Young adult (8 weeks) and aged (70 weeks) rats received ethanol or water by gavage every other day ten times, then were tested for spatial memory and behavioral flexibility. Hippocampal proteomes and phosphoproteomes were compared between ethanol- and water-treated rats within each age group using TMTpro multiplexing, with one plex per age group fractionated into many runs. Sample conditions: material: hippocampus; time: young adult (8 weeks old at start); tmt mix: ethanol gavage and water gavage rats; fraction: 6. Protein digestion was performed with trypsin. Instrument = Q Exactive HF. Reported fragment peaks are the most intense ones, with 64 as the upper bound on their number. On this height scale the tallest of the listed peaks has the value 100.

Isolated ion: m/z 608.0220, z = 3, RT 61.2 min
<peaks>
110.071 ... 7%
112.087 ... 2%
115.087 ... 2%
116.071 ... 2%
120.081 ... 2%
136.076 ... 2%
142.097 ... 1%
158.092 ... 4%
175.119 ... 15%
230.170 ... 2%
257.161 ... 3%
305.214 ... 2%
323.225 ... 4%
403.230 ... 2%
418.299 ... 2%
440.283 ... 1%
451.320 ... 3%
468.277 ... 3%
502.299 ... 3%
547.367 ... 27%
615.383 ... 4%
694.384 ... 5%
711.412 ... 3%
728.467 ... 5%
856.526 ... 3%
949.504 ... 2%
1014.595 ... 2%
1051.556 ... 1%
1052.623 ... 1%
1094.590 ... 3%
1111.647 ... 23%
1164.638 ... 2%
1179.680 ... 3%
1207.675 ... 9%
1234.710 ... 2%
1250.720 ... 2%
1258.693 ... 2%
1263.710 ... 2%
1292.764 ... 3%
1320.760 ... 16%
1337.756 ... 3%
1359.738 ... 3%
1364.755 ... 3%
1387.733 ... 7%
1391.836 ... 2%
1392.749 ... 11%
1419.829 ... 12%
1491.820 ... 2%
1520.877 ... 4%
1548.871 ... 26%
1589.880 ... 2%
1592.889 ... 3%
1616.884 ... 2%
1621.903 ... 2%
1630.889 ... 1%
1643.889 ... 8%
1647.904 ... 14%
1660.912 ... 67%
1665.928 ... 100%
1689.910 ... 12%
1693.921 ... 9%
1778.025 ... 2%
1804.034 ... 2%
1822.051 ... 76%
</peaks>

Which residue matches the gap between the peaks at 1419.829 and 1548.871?
For a gap of 129.042, the match is glutamate (E), with residue mass 129.043.

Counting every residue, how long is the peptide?
13 residues long.

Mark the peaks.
{"y1+ +R": 175.119, "y3+ +EV": 403.230, "y4+ +V": 502.299, "y5+ +L": 615.383, "y6+ +L": 728.467, "y7+ +Q": 856.526, "y9+ +GT": 1014.595, "y10+ +P": 1111.647, "b1+ +(+304.21)-Y": 468.277, "b3+ +SR": 711.412, "b7+": 1094.590, "b8+ +L": 1207.675, "b9+ +L": 1320.760, "b10+ +V": 1419.829, "b11+ +E": 1548.871, "y1-NH3+": 158.092, "y2-NH3+": 257.161, "y11-NH3+": 1250.720, "y12-NH3+": 1337.756, "b3-NH3+": 694.384, "b6-NH3+": 949.504, "a1+": 440.283, "a8+": 1179.680, "a9+": 1292.764, "a10+": 1391.836, "a11+": 1520.877, "precursor+": 1822.051, "imm(R-NH3)": 112.087, "imm(Y)": 136.076, "whole tag": 305.214}

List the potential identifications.
(+304.21)-YSRPGTQLLVEVR
Match confidence: firm

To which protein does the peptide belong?
Aminomethyltransferase (Amt, Q5XI85), residues 369 to 381.

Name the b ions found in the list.
b1, b3, b7, b8, b9, b10 and b11.